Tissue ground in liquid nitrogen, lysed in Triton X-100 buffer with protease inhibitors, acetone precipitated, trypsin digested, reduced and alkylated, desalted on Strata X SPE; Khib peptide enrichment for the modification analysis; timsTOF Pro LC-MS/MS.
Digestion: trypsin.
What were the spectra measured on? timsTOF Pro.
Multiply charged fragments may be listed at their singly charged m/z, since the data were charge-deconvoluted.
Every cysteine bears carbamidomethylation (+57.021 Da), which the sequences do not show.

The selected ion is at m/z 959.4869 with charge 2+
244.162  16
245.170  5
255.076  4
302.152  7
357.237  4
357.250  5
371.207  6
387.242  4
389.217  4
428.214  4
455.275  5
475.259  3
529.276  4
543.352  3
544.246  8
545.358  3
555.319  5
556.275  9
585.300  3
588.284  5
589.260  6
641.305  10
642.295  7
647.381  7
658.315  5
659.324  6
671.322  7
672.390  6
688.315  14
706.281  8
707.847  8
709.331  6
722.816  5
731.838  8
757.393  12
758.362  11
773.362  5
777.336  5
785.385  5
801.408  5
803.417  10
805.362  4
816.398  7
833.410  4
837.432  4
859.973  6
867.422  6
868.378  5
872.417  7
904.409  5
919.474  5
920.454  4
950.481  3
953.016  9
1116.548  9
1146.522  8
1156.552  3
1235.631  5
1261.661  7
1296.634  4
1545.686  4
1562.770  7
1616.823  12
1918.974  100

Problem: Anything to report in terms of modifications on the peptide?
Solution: None.

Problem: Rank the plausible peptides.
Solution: AMVLNEVDKDMESVIPK 99%

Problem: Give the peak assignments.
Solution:
mz,ion
244.16,y_2
357.25,y_3
543.35,y_5
672.39,y_6
1616.82,y_14
302.15,b_3
529.28,b_5
658.32,b_6
757.39,b_7
872.42,b_8
688.32,b_12(2+)
731.84,b_13(2+)
641.31,b_6-NH3
722.82,b_13-H2O(2+)
950.48,precursor-H2O(2+)